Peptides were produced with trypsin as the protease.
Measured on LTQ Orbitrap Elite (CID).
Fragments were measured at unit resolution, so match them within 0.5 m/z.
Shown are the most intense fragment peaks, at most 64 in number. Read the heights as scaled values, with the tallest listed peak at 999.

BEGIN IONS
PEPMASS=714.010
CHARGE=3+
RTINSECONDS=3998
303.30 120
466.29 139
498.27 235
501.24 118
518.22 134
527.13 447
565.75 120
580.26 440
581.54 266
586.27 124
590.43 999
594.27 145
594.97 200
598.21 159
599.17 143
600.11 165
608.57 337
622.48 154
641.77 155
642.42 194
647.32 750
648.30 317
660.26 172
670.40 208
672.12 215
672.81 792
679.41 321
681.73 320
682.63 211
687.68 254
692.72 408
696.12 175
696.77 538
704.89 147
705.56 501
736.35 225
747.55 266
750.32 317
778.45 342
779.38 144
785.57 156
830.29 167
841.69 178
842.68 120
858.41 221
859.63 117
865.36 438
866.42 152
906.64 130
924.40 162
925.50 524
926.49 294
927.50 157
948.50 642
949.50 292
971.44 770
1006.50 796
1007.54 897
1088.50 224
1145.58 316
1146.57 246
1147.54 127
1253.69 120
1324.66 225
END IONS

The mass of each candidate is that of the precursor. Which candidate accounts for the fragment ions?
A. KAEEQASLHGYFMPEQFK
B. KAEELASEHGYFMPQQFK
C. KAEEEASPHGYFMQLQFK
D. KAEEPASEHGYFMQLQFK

B
Per candidate, the matched b and y ions number 13 for A, 20 for B, 9 for C and 9 for D.

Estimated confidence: 0.99
Peak labels: y5 647.32, y6 778.45, y7 925.50, y8 1088.50, y9 1145.58, y12^2 750.32, y13^2 785.57, y15^2 906.64, y16^2 971.44, y17^2 1006.50, b6 642.42, b8 858.41, b9^2 498.27, b10^2 527.13, b11^2 608.57, b12^2 681.73, b13^2 747.55, b16^2 924.40, y10^2 or y16-H2O^3 641.77, y5 M+1 648.30, y6 M+1 779.38, y7 M+1 926.49, y9 M+1 1146.57